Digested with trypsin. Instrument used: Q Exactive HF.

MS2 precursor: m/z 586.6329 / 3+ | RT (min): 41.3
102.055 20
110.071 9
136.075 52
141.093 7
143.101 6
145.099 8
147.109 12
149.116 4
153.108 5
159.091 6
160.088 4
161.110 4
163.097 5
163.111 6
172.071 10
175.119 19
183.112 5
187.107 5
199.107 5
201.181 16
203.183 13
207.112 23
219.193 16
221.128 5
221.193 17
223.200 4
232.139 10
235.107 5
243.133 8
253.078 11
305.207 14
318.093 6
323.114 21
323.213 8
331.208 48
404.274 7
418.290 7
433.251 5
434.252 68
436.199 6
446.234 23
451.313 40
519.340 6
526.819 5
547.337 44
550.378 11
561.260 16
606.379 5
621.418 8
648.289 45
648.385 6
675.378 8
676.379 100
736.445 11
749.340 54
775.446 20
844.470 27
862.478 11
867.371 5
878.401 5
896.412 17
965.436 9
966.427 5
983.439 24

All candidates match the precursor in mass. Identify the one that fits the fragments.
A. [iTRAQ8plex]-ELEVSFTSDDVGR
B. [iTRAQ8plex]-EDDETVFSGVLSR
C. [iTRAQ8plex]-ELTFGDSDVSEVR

Pick A, [iTRAQ8plex]-ELEVSFTSDDVGR.

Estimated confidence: confident
Labelled peaks:
102.055 → imm. E
175.119 → y1
187.107 → VS internal
207.112 → SF-CO internal
232.139 → y2
235.107 → SF internal
243.133 → LE internal
318.093 → SDD internal
331.208 → y3
434.252 → b1
446.234 → y4
519.340 → a2
547.337 → b2
561.260 → y5
648.289 → y6
648.385 → a3
676.379 → b3
749.340 → y7
775.446 → b4
844.470 → b5-H2O
862.478 → b5
878.401 → y8-H2O
896.412 → y8
965.436 → y9-H2O
983.439 → y9